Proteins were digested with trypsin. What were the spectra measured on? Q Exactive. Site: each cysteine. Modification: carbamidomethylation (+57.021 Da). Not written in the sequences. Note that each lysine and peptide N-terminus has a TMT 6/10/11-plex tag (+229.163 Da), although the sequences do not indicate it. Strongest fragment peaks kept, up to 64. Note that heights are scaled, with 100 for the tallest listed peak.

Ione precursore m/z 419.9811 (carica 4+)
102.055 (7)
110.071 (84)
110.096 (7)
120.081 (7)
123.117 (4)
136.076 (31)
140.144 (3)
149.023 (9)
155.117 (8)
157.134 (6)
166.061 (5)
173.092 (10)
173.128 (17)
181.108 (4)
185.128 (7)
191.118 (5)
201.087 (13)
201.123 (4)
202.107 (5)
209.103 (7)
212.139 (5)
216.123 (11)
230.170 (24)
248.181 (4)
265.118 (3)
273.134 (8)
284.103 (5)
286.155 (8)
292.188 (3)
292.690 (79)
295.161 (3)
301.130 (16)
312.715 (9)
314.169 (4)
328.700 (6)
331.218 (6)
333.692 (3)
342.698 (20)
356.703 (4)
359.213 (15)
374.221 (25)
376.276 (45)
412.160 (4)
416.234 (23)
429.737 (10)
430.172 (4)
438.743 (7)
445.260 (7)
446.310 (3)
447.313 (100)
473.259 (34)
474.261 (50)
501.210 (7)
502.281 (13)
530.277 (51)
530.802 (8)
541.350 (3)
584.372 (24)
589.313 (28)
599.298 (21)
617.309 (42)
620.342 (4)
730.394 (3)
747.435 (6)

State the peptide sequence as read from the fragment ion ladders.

The 4+ precursor at m/z 419.9811 corresponds to a neutral mass of 1675.895 Da.

y-ion series, C-terminus onward, starting at 19.018 (water plus a proton):
y1 376.276: +357.258 = K(+229.16)
y2 447.313: +71.037 = A
y3 584.372: +137.059 = H
y4 747.435: +163.063 = Y
Whole peptide (MH+) minus the last y ion: 929.47 = a gap (residues unknown)

b ladder, read from the N-terminal end, beginning with a proton (1.007):
b1 359.213: +358.206 = E with the terminal +229.16
b2 416.234: +57.021 = G
b3 473.259: +57.025 = G
b4 530.277: +57.018 = G
b5 617.309: +87.032 = S
b6 730.394: +113.085 = L/I

Between the cleavages of b 730.394 and y 747.435, by the precursor mass: 200.08 = tentatively A + E, order unknown

Reading, N- to C-terminus: EGGGSL{200.08}YHAK (unresolved stretches are given as masses). I and L are not distinguished.

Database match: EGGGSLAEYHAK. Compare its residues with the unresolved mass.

AE accounts for the 200.08 gap (calc. 200.080).
Whole peptide: calculated 1675.894 Da, measured 1675.895.

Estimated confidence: 99%
Ion assignments: 102.055: immonium E; 110.071: immonium H; 136.076: immonium Y; 157.134: LA-CO internal; 173.092: AE-CO internal; 173.128: SL-CO internal; 181.108: HA-CO internal; 185.128: LA internal; 201.087: AE internal; 201.123: SL internal; 209.103: HA internal; 230.170: intact tag; 273.134: YH-CO internal; 292.690: y3(2+); 301.130: YH internal; 314.169: LAE internal; 331.218: a1; 359.213: b1; 374.221: y4(2+); 376.276: y1; 412.160: EYH-H2O internal; 416.234: b2; 429.737: y5-H2O(2+); 430.172: EYH internal; 438.743: y5(2+); 445.260: a3; 447.313: y2; 473.259: b3; 474.261: y6(2+); 501.210: AEYH internal; 502.281: a4; 530.277: b4; 530.802: y7(2+); 584.372: y3; 589.313: a5; 599.298: b5-H2O; 617.309: b5; 730.394: b6; 747.435: y4